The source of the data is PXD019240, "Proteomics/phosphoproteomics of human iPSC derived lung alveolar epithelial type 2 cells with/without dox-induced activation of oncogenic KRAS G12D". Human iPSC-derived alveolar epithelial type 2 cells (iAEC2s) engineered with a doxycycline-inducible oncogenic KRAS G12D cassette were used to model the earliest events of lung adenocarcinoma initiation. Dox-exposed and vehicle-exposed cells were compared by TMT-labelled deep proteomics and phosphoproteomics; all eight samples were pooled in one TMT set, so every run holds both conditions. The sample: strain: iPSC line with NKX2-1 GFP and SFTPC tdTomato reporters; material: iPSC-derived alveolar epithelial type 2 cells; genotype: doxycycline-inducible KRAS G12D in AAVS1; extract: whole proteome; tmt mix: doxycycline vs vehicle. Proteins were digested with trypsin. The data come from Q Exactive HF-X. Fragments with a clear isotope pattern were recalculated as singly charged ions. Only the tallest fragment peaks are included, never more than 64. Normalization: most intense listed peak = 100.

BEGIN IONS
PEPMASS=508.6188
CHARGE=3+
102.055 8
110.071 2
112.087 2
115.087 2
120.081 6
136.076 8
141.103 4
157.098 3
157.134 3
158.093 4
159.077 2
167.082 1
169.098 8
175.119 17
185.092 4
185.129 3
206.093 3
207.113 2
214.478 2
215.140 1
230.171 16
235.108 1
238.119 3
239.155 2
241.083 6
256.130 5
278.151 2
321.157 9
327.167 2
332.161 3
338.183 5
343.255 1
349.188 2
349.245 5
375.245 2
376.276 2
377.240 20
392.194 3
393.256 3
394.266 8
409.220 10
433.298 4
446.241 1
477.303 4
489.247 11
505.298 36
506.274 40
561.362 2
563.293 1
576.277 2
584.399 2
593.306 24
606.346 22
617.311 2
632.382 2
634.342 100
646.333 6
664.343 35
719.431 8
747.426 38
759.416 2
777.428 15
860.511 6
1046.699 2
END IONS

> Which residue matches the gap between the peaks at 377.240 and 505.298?
That is a gap of 128.058, so it matches glutamine (Q) (residue mass 128.059).

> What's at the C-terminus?
Arginine, R.

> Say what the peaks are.
175.119 y1, 338.183 y2, 409.220 y3, 506.274 y4, 593.306 y5, 664.343 y6, 777.428 y7, 377.240 b1, 505.298 b2, 634.342 b3, 747.426 b4, 860.511 b5, 158.093 y1-NH3, 321.157 y2-NH3, 392.194 y3-NH3, 489.247 y4-NH3, 576.277 y5-NH3, 646.333 y6-H2O, 759.416 y7-H2O, 617.311 b3-NH3, 349.245 a1, 477.303 a2, 606.346 a3, 719.431 a4, 141.103 int PA-CO, 157.098 int SP-CO, 157.134 int LA-CO, 159.077 int AS, 167.082 int SP-H2O, 169.098 int PA, 185.092 int SP, 185.129 int LA, 207.113 int AY-CO, 235.108 int AY, 238.119 int ASP-H2O, 256.130 int ASP, 327.167 int ASPA, 332.161 int PAY, 102.055 imm(E), 112.087 imm(R-NH3), 120.081 imm(F), 136.076 imm(Y), 230.171 cleaved tag

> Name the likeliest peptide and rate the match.
[TMT6plex]-FQELLASPAYR (99%)

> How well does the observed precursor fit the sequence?
Using the theoretical m/z of 508.6188, one obtains an error of -0.1 ppm.

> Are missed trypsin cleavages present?
Missed cleavages: none.

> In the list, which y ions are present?
y1, y2, y3, y4, y5, y6 and y7.

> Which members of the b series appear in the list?
b1, b2, b3, b4 and b5.